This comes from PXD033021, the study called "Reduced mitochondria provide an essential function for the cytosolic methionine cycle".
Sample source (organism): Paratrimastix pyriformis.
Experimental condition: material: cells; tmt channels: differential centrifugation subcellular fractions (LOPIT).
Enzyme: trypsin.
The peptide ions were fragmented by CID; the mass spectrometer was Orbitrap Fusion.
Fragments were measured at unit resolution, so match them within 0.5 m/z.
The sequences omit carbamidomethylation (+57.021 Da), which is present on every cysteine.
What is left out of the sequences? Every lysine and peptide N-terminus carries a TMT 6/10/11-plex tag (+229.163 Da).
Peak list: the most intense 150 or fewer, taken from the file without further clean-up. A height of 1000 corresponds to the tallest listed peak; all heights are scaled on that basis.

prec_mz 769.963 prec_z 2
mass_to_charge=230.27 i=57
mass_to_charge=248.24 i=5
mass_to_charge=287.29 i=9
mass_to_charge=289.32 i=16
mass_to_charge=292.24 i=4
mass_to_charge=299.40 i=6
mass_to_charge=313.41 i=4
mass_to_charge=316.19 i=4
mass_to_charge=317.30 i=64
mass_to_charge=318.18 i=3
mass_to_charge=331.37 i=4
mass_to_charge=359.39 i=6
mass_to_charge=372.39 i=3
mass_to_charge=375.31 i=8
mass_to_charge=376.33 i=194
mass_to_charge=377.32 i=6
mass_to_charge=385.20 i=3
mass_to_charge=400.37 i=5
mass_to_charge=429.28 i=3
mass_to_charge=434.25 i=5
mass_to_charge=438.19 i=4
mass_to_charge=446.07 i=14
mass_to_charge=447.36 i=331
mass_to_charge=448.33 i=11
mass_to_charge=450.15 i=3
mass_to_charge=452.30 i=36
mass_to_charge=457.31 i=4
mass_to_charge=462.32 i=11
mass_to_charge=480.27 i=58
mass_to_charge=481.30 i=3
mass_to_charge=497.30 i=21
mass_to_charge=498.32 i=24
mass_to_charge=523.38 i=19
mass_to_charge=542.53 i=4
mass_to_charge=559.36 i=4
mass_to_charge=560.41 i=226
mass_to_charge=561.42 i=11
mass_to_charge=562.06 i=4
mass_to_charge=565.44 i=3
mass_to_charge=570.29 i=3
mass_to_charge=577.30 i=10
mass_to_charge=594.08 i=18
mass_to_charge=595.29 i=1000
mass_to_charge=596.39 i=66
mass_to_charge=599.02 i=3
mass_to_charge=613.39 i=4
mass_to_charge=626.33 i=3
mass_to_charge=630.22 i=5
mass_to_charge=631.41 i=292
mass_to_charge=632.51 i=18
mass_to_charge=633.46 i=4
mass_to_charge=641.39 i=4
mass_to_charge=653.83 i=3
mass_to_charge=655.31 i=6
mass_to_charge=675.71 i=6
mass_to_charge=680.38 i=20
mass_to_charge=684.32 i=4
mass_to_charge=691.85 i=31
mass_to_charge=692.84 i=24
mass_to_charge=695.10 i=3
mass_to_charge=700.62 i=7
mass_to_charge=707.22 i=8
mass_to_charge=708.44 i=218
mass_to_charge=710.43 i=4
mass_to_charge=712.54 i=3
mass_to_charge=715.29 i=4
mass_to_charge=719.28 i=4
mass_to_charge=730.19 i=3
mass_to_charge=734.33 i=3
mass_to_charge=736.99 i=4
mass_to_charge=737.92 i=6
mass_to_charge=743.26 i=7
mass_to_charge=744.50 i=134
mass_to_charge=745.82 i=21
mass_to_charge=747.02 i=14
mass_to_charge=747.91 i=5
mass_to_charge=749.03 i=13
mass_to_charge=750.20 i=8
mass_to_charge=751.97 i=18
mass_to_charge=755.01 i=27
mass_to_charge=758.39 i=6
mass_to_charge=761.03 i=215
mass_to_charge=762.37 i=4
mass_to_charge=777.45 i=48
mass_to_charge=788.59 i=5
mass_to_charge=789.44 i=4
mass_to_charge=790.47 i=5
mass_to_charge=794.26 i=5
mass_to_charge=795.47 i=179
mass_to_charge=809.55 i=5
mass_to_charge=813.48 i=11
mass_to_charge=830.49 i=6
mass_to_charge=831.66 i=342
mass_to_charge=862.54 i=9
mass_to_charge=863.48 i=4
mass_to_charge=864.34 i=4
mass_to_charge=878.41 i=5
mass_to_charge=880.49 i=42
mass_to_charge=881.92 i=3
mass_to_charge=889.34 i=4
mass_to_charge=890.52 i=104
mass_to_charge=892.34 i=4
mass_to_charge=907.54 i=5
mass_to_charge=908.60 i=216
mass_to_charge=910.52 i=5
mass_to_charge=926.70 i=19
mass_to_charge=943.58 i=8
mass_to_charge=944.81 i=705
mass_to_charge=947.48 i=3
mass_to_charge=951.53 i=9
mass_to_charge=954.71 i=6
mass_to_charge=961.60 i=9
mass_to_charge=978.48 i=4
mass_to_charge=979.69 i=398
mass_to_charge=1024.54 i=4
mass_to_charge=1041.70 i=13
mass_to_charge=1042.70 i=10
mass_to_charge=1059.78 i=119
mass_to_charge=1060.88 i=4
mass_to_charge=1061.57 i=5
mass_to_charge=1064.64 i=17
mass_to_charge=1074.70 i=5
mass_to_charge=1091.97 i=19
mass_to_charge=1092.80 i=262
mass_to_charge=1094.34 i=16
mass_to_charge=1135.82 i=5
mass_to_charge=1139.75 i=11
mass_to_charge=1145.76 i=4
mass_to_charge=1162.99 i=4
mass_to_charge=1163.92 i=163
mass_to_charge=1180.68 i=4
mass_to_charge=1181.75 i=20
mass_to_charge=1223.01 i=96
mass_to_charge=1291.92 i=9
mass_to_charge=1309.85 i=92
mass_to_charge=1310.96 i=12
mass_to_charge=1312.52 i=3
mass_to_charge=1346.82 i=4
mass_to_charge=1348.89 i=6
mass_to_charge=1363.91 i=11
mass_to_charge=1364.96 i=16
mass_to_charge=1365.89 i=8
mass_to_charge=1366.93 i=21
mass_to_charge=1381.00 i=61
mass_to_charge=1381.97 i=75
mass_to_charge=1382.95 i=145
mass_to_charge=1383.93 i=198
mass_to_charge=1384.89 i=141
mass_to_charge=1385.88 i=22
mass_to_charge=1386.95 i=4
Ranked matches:
1) SYDISLAIAK | 99%
Mods: only the fixed ones
Matched intensity: 77%
Backbone bonds with an ion: 9 of 9
From protein: ERBB-3 BINDING PROTEIN 1 (PAPYR_8289, A0ABQ8UAZ9)
Position in protein: 242-251
Ion assignments:
mz,ion
317.30,b1
376.33,y1
377.32,y1+i
447.36,y2
448.33,y2+i
452.30,a2
480.27,b2
481.30,b2+i
560.41,y3
561.42,y3+i
595.29,b3
596.39,b3+i
631.41,y4
632.51,y4+i
680.38,a4
708.44,b4
744.50,y5
761.03,prec-H2O²⁺
777.45,b5-H2O
795.47,b5
831.66,y6
880.49,a6
890.52,b6-H2O
908.60,b6
944.81,y7
979.69,b7
1059.78,y8
1060.88,y8+i
1092.80,b8
1163.92,b9
1223.01,y9